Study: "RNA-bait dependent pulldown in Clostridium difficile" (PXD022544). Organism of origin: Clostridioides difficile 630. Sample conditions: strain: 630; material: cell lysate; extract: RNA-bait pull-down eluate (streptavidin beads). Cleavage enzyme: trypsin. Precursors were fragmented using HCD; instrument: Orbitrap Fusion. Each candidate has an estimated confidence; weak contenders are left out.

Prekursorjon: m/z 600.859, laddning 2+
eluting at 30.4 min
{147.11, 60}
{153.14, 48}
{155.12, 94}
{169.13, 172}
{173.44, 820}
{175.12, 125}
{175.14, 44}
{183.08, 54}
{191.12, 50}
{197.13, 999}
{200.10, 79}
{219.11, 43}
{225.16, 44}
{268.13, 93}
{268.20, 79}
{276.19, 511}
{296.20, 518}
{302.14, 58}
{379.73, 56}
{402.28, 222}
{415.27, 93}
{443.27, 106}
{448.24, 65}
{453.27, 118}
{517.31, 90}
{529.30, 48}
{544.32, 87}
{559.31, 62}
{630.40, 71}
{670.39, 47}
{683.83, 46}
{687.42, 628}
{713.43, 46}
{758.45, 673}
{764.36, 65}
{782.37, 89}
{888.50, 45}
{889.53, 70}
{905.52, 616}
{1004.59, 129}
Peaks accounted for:
m/z 169.13: a2
m/z 175.12: y1
m/z 191.12: internal-FA-CO
m/z 197.13: b2
m/z 219.11: internal-FA
m/z 268.20: a3
m/z 296.20: b3
m/z 379.73: y7(2+)
m/z 402.28: y3
m/z 415.27: a4
m/z 443.27: b4
m/z 453.27: y8(2+)
m/z 517.31: y4
m/z 630.40: y5
m/z 670.39: y6-NH3
m/z 687.42: y6
m/z 758.45: y7
m/z 888.50: y8-NH3
m/z 905.52: y8
m/z 1004.59: y9
Leading candidate: [Delta:H(2)C(2)]-LGVFAGIDKVR, 0.75
Precursor neutral mass: 1199.703 Da